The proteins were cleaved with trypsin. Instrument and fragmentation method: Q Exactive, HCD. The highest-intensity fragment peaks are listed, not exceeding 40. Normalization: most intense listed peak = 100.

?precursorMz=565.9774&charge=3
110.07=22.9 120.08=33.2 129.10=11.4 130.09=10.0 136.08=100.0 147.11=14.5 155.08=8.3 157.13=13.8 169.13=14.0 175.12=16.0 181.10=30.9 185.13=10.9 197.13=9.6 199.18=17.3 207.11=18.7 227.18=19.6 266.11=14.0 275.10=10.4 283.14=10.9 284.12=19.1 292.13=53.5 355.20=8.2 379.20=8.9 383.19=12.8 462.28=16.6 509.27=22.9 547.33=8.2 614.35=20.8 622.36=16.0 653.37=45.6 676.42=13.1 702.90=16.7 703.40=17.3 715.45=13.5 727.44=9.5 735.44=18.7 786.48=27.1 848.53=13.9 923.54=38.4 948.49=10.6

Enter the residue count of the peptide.
Residues: 15.

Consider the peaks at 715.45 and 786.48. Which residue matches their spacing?
The match is alanine (A): gap 71.03, residue mass 71.04.

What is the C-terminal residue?
R (arginine).

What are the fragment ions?
m/z 175.12: y1
m/z 715.45: y6
m/z 786.48: y7
m/z 923.54: y8
m/z 462.28: y8(2+)
m/z 547.33: y10(2+)
m/z 653.37: y12(2+)
m/z 702.90: y13(2+)
m/z 292.13: b2
m/z 275.10: b2-17
m/z 169.13: VP-28 internal
m/z 197.13: VP internal
m/z 284.12: PDA internal
m/z 383.19: VPDA internal
m/z 110.07: imm(H)
m/z 136.08: imm(Y)
m/z 703.40: y13(2+) isotope

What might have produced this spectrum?
YQVPDAVHATVQVIR
Posterior probability: 99%

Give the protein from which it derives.
Phospholipase (PLD1, A0A8V0YMC7, Gallus gallus), residues 725 to 739.

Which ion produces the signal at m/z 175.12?
The ion y1 accounts for m/z 175.12: the last residue (R), charge 1+.

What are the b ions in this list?
b2.